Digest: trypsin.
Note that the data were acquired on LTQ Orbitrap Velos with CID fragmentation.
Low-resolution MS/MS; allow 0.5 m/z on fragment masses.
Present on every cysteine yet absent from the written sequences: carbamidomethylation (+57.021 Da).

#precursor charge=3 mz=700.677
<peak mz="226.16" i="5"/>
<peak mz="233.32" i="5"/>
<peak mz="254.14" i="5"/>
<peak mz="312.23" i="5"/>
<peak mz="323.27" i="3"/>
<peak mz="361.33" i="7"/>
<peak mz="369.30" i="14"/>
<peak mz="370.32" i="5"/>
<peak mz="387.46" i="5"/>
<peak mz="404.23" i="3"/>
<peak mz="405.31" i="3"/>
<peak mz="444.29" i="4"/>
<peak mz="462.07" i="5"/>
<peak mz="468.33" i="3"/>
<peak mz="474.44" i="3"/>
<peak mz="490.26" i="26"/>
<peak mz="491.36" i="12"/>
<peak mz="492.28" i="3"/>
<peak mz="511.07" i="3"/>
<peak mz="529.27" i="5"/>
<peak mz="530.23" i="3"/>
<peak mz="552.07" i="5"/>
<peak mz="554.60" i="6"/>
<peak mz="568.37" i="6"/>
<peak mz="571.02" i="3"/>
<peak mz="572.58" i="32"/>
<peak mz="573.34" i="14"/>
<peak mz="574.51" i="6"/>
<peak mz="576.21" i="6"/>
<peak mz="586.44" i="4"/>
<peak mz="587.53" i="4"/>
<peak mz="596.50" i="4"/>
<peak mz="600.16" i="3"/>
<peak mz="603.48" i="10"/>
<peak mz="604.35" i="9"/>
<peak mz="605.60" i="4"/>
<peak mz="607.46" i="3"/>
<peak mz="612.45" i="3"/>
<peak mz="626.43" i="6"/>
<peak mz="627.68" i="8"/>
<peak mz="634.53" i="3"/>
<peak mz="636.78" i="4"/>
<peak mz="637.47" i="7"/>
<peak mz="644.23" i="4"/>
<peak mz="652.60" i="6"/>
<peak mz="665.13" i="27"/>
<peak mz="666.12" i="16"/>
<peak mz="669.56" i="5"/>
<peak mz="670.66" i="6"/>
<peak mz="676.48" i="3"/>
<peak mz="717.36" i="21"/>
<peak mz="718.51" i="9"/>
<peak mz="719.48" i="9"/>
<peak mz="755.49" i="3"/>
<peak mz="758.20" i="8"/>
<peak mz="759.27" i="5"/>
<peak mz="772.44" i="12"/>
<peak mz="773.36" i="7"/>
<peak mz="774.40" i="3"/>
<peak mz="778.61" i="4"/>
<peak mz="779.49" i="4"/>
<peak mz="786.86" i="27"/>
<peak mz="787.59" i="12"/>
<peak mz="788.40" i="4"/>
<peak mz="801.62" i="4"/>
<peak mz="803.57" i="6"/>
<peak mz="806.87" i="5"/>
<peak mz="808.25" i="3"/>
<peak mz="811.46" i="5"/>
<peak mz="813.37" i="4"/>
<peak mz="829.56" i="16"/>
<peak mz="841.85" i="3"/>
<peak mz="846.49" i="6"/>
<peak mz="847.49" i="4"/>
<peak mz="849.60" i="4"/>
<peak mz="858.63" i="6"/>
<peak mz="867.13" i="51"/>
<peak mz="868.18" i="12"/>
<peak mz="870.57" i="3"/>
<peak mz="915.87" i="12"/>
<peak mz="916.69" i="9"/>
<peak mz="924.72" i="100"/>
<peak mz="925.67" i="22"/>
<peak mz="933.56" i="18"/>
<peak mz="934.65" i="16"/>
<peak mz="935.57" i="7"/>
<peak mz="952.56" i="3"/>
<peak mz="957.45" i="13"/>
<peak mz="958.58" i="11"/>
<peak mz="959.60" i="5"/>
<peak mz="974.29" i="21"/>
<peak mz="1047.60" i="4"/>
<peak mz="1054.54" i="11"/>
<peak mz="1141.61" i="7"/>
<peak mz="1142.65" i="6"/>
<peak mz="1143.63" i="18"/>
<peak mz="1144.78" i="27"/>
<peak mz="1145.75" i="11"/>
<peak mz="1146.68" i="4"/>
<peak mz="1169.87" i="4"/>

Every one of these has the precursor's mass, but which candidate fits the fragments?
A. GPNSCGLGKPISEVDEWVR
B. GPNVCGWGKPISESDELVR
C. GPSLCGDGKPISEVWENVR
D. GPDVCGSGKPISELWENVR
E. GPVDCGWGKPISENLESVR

E
Matching the b and y ions to the spectrum gives 3 for A, 14 for B, 2 for C, 9 for D and 22 for E.

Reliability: 99%
Matched peaks: y10^2+ = 572.58 | y14^2+ = 786.86 | y12^2+ = 665.13 | y4 = 490.26 | y6 = 717.36 | y8 = 933.56 | y10 = 1143.63 | b8 or y7-NH3 = 829.56 | b4 = 369.30 | b9 = 957.45 | b7 = 772.44 | b10 = 1054.54 | y5 = 603.48 | y6 isotope = 718.51 | b12^2+ or y11-H2O^2+ = 627.68 | b7 isotope = 773.36 | y3 = 361.33 | y7 = 846.49 | b5 = 529.27 | b3 = 254.14 | a3 = 226.16 | b4 isotope = 370.32